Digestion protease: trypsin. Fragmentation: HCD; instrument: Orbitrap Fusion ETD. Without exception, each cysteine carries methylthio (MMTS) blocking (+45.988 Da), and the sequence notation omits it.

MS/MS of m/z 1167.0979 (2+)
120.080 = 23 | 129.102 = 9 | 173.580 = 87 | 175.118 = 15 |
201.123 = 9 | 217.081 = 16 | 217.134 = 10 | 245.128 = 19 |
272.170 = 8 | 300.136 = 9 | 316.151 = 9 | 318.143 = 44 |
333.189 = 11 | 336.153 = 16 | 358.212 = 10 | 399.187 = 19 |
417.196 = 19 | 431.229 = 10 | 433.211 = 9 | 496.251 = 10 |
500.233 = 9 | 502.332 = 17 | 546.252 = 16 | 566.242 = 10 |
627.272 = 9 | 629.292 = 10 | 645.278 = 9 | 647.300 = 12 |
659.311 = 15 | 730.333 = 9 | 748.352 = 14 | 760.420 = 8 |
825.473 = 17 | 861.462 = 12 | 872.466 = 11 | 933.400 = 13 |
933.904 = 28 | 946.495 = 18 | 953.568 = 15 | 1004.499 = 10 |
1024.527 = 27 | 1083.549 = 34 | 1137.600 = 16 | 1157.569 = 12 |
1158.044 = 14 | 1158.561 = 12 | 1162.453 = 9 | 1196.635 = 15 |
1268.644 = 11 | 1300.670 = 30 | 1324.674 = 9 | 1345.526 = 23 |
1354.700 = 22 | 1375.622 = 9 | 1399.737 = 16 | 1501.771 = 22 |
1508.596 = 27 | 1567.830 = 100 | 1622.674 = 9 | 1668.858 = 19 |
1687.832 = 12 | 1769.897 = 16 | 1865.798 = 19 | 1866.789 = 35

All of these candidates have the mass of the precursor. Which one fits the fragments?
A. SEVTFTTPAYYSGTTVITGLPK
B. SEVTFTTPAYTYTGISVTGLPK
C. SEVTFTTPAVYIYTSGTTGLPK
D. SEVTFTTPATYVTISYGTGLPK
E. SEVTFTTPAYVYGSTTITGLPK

Answer: C, SEVTFTTPAVYIYTSGTTGLPK.

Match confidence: 0.99
Fragment matches:
F immonium 120.08
y(1)-H2O 129.10
b(2) 217.08
b(3) 316.15
b(4)-H2O 399.19
b(4) 417.20
int PAVY 431.23
b(5)-H2O 546.25
b(6)-H2O 647.30
b(7)-H2O 748.35
y(8) 760.42
y(9) 861.46
y(10) 1024.53
y(11) 1137.60
prec-NH3²⁺ 1158.56
y(12) 1300.67
y(13) 1399.74
y(15) 1567.83
y(16) 1668.86
y(17) 1769.90